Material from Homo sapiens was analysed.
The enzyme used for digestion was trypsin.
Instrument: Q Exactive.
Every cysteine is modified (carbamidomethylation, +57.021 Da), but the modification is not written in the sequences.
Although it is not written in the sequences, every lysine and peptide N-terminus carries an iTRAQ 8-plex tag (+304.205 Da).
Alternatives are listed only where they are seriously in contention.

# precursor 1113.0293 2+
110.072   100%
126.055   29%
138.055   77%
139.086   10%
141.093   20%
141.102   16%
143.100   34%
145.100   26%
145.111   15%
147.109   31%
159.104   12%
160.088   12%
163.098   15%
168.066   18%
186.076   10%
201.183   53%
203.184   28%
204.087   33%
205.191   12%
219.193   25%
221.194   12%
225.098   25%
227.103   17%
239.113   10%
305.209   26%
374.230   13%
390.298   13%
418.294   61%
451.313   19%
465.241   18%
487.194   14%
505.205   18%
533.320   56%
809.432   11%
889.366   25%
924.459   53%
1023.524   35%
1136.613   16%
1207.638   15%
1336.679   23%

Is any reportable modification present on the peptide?
None.

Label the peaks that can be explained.
505.205 -> y_4; 889.366 -> y_8; 418.294 -> b_1; 533.320 -> b_2; 809.432 -> b_4; 924.459 -> b_5; 1023.524 -> b_6; 1136.613 -> b_7; 1207.638 -> b_8; 1336.679 -> b_9; 487.194 -> y_4-18; 390.298 -> a_1; 225.098 -> int(HS); 227.103 -> int(EP); 239.113 -> int(TH); 110.072 -> imm(H); 305.209 -> tag ion

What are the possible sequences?
IDFEDVIAEPEGTHSFD (confidence 99%)

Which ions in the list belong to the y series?
y4 and y8.

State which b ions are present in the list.
b1, b2, b4, b5, b6, b7, b8 and b9.